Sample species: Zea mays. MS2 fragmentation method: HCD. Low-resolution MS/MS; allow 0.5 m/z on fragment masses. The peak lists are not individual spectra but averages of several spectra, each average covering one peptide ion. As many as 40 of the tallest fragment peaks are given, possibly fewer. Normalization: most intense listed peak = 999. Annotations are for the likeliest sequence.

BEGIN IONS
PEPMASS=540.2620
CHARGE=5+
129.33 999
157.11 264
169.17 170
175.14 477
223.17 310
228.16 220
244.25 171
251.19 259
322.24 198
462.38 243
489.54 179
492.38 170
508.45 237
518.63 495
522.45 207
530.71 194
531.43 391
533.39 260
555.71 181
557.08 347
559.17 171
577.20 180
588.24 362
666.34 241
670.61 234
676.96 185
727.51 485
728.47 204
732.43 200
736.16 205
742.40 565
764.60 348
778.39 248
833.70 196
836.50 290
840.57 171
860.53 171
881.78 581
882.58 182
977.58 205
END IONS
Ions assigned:
| m/z | ion |
|---|---|
| 175.14 | y1 |
| 462.38 | y4 |
| 533.39 | y5 |
| 727.51 | y7 |
| 840.57 | y8 |
| 977.58 | y9 |
| 489.54 | y9++ |
| 833.70 | y16++ |
| 881.78 | y17++ |
| 742.40 | y21+++ |
| 157.11 | b2 |
| 228.16 | b3 |
| 676.96 | b20+++ or y19+++ |
Rank 1: GVAMNPVEHPHGGGN[Deamidated]HQHIGHASTVR
Match confidence: 0.55
Runners-up: GVAMNPVEHPHGGGNHQ[Deamidated]HIGHASTVR, probability 0.20; GVAMN[Deamidated]PVEHPHGGGNHQHIGHASTVR, probability 0.20
The site of the modification is ambiguous.